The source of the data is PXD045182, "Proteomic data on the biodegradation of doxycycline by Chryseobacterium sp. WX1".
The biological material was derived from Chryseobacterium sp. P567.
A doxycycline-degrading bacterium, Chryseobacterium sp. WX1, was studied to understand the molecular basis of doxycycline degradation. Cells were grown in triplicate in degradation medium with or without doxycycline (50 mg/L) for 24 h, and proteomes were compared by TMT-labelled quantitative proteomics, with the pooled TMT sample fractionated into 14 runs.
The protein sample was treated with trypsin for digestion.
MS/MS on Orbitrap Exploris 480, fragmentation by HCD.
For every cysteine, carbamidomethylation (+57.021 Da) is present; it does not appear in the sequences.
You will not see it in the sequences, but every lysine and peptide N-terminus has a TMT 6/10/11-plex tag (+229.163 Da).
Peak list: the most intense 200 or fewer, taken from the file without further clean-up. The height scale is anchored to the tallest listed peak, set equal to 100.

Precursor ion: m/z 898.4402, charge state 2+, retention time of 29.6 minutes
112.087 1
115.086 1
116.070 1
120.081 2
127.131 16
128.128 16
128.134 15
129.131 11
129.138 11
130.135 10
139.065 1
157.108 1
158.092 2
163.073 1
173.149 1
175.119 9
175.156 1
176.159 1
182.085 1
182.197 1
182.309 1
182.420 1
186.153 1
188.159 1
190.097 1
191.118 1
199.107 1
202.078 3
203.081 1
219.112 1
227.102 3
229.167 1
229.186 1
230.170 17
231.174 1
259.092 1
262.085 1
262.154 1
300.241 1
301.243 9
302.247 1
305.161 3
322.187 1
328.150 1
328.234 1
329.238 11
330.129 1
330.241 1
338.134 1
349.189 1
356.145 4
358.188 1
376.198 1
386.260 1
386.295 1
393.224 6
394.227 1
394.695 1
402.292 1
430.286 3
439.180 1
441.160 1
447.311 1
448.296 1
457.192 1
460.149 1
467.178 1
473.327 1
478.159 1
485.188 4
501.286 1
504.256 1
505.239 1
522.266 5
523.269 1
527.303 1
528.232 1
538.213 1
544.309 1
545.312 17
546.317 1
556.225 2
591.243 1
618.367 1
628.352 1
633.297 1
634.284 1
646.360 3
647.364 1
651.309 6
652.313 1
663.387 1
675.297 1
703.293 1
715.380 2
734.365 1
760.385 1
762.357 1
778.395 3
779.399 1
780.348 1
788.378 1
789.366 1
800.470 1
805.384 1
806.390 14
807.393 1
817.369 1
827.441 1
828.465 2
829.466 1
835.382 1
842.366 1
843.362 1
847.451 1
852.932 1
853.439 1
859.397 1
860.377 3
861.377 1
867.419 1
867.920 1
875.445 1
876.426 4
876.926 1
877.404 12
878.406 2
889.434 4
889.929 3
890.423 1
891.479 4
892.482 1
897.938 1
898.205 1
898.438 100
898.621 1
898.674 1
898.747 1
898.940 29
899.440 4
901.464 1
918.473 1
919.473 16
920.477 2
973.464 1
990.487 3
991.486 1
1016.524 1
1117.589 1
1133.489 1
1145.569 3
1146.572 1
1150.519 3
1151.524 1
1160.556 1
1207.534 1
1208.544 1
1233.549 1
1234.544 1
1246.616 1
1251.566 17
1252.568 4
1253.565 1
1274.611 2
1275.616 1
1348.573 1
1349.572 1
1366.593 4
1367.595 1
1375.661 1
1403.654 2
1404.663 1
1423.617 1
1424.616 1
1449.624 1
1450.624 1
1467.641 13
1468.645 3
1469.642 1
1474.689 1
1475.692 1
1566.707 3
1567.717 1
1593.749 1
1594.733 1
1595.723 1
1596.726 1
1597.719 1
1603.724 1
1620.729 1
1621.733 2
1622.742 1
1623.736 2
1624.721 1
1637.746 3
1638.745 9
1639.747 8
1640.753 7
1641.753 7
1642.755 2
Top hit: VTDTCIPEEEAFR, probability 0.99
Chemical formula: C74[13C]4H123N18[15N]O27S | Precursor mass error: -0.1 ppm | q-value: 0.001 | Precursor neutral mass: 1794.866 Da
Marked peaks: y1 (175.119); y2 (322.187); y3 (393.224); y4 (522.266); y5 (651.309); y6 (780.348); y7 (877.404); y8 (990.487); y9 (1150.519); y10 (1251.566); y11 (1366.593); y12 (1467.641); b1 (329.238); b2 (430.286); b3 (545.312); b4 (646.360); b5 (806.390); b6 (919.473); b7 (1016.524); b8 (1145.569); b9 (1274.611); b10 (1403.654); b11 (1474.689); y1-H2O (157.108); y1-NH3 (158.092); y2-NH3 (305.161); y3-NH3 (376.198); y4-H2O (504.256); y4-NH3 (505.239); y5-H2O (633.297); y5-NH3 (634.284); y7-H2O (859.397); y7-NH3 (860.377); y8-NH3 (973.464); y9-NH3 (1133.489); y10-H2O (1233.549); y11-H2O (1348.573); y11-NH3 (1349.572); y12-H2O (1449.624); b3-H2O (527.303); b4-H2O (628.352); b5-H2O (788.378); b6-H2O (901.464); a1 (301.243); a2 (402.292); a4 (618.367); a5 (778.395); a6 (891.479); a9 (1246.616); a10 (1375.661); prec-H2O++ (889.434); prec++ (898.438); AF-CO internal (191.118); PE-CO internal (199.107); AF internal (219.112); PE internal (227.102); EE internal (259.092); TC internal (262.085); EEA internal (330.129); PEE-H2O internal (338.134); PEE internal (356.145); TDTC internal (478.159); PEEE internal (485.188); PEEEA internal (556.225); PEEEAF internal (703.293); immonium R-NH3 (112.087); immonium F (120.081); intact tag (230.170); tag reporter (127.131); tag reporter (128.128); tag reporter (128.134); tag reporter (129.131); tag reporter (129.138); tag reporter (130.135); intact tag iso1 (231.174); a1 iso1 (302.247); b1 iso1 (330.241); y3 iso1 (394.227); y4 iso1 (523.269); b3 iso1 (546.317); b4 iso1 (647.364); y5 iso1 (652.313); a5 iso1 (779.399); b5 iso1 (807.393); y7-NH3 iso1 (861.377); y7 iso1 (878.406); prec-H2O++ iso1 (889.929); prec-H2O++ iso2 (890.423); a6 iso1 (892.482); b6 iso1 (920.477); y8 iso1 (991.486); b8 iso1 (1146.572); y9 iso1 (1151.524); y10-H2O iso1 (1234.544); y10 iso1 (1252.568); y10 iso2 (1253.565); b9 iso1 (1275.616); y11 iso1 (1367.595); b10 iso1 (1404.663); y12-H2O iso1 (1450.624); y12 iso1 (1468.645); y12 iso2 (1469.642); b11 iso1 (1475.692)